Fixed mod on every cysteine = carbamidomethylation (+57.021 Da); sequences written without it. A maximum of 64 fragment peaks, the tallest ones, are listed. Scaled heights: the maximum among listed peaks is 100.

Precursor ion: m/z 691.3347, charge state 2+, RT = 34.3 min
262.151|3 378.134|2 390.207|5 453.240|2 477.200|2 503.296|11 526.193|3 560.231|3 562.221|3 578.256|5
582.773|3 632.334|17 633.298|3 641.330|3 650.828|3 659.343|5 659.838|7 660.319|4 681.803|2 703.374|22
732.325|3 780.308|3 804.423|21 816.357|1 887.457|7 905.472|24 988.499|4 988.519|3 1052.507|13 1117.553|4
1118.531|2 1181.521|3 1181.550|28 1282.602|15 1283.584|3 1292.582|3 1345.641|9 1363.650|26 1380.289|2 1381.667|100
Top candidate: VTEM[Oxidation]TTAELQSR 0.99
Modifications: oxidation on M4 | Chemical formula: C55H96N16O23S | Bond coverage: 10 of 11 | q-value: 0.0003 | Protein match: Internal (Core) protein (A0A6M4B765) | Residues: 228-239 | Order taken from the database: S11-R12
Peak assignments:
262.151 y2
390.207 y3
503.296 y4
632.334 y5
703.374 y6
804.423 y7
905.472 y8
453.240 y8++
1052.507 y9
1181.550 y10
1282.602 y11
477.200 b4
578.256 b5
887.457 y8-H2O
1117.553 y10-CH4SO
582.773 y10-NH3++
633.298 y11-NH3++
560.231 b5-H2O
732.325 b7-H2O
1381.667 parent
378.134 int(TEM[Oxidation])

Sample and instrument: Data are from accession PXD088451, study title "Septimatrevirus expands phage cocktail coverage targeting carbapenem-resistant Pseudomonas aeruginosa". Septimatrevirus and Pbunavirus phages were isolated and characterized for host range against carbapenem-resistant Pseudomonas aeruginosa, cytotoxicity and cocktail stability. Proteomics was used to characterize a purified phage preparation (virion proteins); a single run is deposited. Enzymatic digestion was performed using trypsin. Measurements were performed with timsTOF HT as the instrument.